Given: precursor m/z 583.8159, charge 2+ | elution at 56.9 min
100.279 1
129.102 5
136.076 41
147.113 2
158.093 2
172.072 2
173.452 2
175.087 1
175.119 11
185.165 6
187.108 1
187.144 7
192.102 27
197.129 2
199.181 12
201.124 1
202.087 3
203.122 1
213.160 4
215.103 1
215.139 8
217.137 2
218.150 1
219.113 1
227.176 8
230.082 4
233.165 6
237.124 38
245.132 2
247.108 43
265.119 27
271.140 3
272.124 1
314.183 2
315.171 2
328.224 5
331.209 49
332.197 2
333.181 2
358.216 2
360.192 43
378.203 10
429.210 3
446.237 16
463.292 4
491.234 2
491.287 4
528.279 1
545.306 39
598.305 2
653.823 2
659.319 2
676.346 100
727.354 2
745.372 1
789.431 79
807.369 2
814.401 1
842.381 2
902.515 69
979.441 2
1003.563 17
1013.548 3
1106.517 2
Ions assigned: 175.119 (y_1+ +R), 331.209 (y_3+ +GV), 446.237 (y_4+ +D), 545.306 (y_5+ +V), 676.346 (y_6+ +M), 789.431 (y_7+ +L), 902.515 (y_8+ +L), 1003.563 (y_9+ +T), 265.119 (b_2+ +YT), 378.203 (b_3+ +L), 491.287 (b_4+ +L), 158.093 (y_1-NH3+), 314.183 (y_3-NH3+), 429.210 (y_4-NH3+), 528.279 (y_5-NH3+), 659.319 (y_6-NH3+), 247.108 (b_2-H2O+), 360.192 (b_3-H2O+), 237.124 (a_2+), 463.292 (a_4+), 187.108 (int. VD-CO), 187.144 (int. TL-CO), 197.129 (int. TL-H2O), 199.181 (int. LL-CO), 215.103 (int. VD), 215.139 (int. TL), 217.137 (int. LM-CO), 227.176 (int. LL), 245.132 (int. LM), 272.124 (int. VDG), 328.224 (int. TLL), 358.216 (int. LLM), 136.076 (imm Y)
Candidate sequences:
- YTLLMVDGVR | 99%
Molecular formula: C52H87N13O15S
Precursor error: +0.6 ppm
Bond coverage: 8 of 9
Source protein: Outer membrane receptor (SMUL_2085, A0AA86AM44)
Protein positions: 142-151
Observed mass: 1165.617 Da

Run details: Species in the dataset: Sulfurospirillum multivorans and Sulfurospirillum cavolei NBRC 109482. Sample details: material: cells; extract: crude extract, short SDS gel cleanup. Proteins were digested with trypsin. Mass spectrometer Orbitrap Fusion, fragmentation HCD.